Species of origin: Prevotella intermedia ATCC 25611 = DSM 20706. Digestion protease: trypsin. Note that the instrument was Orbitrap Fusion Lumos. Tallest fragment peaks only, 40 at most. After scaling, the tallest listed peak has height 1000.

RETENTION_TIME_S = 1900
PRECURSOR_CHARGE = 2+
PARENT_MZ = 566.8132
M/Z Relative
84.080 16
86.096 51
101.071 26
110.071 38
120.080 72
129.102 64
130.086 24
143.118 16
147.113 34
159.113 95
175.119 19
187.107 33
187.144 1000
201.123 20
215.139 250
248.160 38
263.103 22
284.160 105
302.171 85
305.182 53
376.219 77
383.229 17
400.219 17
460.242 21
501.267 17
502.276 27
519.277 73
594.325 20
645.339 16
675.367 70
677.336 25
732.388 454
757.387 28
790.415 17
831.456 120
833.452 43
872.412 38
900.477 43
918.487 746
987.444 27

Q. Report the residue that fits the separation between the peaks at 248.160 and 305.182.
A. The gap equals 57.022 and corresponds to glycine (G), which has a residue mass of 57.021.

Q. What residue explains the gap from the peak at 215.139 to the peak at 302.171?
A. gap=87.032; residue=serine (S); residue mass=87.032

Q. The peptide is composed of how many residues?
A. 12 residues long.

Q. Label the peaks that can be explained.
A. y1+ = 147.113; y2+ = 248.160; y3+ = 305.182; y4+ = 376.219; y5+ = 519.277; y7+ = 675.367; y8+ = 732.388; y9+ = 831.456; y10+ = 918.487; b2+ = 215.139; b3+ = 302.171; y1-H2O+ = 129.102; y1-NH3+ = 130.086; y5-H2O+ = 501.267; y10-H2O+ = 900.477; b3-H2O+ = 284.160; b4-H2O+ = 383.229; a2+ = 187.144; int(SV-CO) = 159.113; int(SV) = 187.107; int(IS) = 201.123; K-NH3 immonium = 84.080; L/I immonium = 86.096

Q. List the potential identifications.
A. TISVGGVE[Methyl]AGTK, 0.90